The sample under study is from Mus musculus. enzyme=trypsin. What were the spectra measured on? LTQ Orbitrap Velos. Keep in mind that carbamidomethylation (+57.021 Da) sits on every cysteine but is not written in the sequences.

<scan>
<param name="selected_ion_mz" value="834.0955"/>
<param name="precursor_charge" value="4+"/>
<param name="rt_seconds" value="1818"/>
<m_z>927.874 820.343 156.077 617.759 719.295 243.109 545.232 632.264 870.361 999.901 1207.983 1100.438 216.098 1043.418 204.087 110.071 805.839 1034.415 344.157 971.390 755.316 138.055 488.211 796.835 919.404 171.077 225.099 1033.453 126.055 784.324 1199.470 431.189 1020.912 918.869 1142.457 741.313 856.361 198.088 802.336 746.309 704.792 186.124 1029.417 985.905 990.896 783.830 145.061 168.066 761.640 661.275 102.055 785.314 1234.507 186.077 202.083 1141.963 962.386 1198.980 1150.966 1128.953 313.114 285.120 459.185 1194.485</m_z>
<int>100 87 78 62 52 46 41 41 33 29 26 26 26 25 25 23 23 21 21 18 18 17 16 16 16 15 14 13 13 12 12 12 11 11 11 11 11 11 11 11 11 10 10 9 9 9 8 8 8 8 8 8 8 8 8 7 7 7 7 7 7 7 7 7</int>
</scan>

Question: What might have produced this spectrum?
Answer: VCDRERSESDSSTTEDSGSNTNVTSSGGSTSH, 99%

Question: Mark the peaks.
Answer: b16^2+ (927.87); y9 (820.34); y1 (156.08); b10^2+ (617.76); y8 (719.30); y2 (243.11); y6 (545.23); y7 (632.26); b15^2+ (870.36); b18^2+ (999.90); b22^2+ (1207.98); b20^2+ (1100.44); y4^2+ (216.10); b19^2+ (1043.42); H immonium (110.07); b14^2+ (805.84); b19-H2O^2+ (1034.42); y3 (344.16); b17^2+ (971.39); b13^2+ (755.32); y5 (488.21); b14-H2O^2+ (796.84); y10 (919.40); y2-H2O (225.10); y11 (1033.45); b22-NH3^2+ (1199.47); y4 (431.19); b16-H2O^2+ (918.87); b21-NH3^2+ (1142.46); y9-H2O (802.34); b13-H2O^2+ (746.31); b12^2+ (704.79); b18-H2O^2+ (990.90); SG internal (145.06); b11^2+ (661.28); E immonium (102.06); b10 (1234.51); SN internal (202.08); b21-H2O^2+ (1141.96); b17-H2O^2+ (962.39); b22-H2O^2+ (1198.98); b21^2+ (1150.97)

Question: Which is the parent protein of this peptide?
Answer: Disintegrin and metalloproteinase domain-containing protein 5 (Adam5, Q3TTE0), residues 720 to 751.

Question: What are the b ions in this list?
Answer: b10, b11, b12, b13, b14, b15, b16, b17, b18, b19, b20, b21 and b22.

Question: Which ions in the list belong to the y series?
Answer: y1, y2, y3, y4, y5, y6, y7, y8, y9, y10 and y11.

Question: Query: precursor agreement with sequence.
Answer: Calc. m/z 834.0965, error -1.1 ppm.